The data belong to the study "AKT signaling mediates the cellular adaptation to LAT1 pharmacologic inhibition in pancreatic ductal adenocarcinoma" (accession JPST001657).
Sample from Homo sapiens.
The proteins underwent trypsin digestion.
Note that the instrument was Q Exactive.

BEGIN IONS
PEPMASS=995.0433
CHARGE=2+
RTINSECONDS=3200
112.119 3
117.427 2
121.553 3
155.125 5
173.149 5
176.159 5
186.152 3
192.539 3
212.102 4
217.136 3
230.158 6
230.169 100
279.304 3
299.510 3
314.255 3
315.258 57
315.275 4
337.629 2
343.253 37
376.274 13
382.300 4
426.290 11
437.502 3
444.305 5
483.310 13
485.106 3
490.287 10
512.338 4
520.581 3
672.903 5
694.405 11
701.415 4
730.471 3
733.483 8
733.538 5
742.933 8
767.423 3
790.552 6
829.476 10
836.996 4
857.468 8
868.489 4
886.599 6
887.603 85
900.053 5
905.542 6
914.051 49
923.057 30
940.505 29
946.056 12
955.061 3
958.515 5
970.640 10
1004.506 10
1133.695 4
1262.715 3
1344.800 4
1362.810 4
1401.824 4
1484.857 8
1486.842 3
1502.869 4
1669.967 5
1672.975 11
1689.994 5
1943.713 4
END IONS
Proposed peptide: (tmt)-IM(ox)GPNYT(ph)PGK(tmt)K(tmt)
Chance of being right: 99%
Modifications: a TMT 6/10/11-plex tag on the N-terminus, oxidation on M2, phosphorylation on T7, a TMT 6/10/11-plex tag on K10 and a TMT 6/10/11-plex tag on K11 | Share of listed intensity explained: 58% | Organism: Homo sapiens | Precursor neutral mass: 1988.072 Da | Residues the ladder does not order: G3-T7, G9-K10
Identified fragments: 376.274 y1, 790.552 y3, 887.603 y4, 343.253 b1, 490.287 b2, 970.640 y5-H3PO4, 1133.695 y6-H3PO4, 1344.800 y8-H3PO4, 672.903 y8-H3PO4 2+, 1401.824 y9-H3PO4, 701.415 y9-H3PO4 2+, 426.290 b2-CH4SO, 483.310 b3-CH4SO, 694.405 b5-CH4SO, 857.468 b6-CH4SO, 1004.506 b7-H3PO4, 315.258 a1, 946.056 precursor-H3PO4 2+, 512.338 internal PGK(tmt), 230.169 whole tag